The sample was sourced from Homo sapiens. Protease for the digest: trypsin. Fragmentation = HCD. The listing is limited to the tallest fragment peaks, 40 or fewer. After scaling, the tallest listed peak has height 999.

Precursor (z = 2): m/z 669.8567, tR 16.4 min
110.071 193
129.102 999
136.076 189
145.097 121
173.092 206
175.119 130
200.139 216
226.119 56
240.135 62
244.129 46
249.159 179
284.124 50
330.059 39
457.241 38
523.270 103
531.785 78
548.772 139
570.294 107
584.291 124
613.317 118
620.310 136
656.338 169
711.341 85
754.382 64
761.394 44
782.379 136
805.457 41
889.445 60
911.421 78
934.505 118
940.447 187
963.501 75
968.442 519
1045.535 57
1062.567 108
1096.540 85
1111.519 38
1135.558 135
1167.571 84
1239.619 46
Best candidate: LYQEC(cam)EKLKK
Confidence in the match: highly likely, 90%
Chemical formula: C59H99N15O18S | Calculated monoisotopic mass: 1337.7013 Da | Error: -1.8 ppm | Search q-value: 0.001 | Observed mass: 1337.699 Da | Order not shown by the fragments: C5-K10
Ion assignments:
110.071 193 ?
129.102 999 y1-H2O+
136.076 189 imm Y
145.097 121 ?
173.092 206 ?
175.119 130 ?
200.139 216 ?
226.119 56 ?
240.135 62 ?
244.129 46 ?
249.159 179 a2+
284.124 50 ?
330.059 39 ?
457.241 38 ?
523.270 103 y8-NH3++
531.785 78 y8++
548.772 139 ?
570.294 107 ?
584.291 124 ?
613.317 118 y9++
620.310 136 ?
656.338 169 ?
711.341 85 ?
754.382 64 ?
761.394 44 ?
782.379 136 ?
805.457 41 y6+
889.445 60 ?
911.421 78 ?
934.505 118 y7+
940.447 187 ?
963.501 75 ?
968.442 519 ?
1045.535 57 y8-NH3+
1062.567 108 y8+
1096.540 85 ?
1111.519 38 ?
1135.558 135 ?
1167.571 84 ?
1239.619 46 ?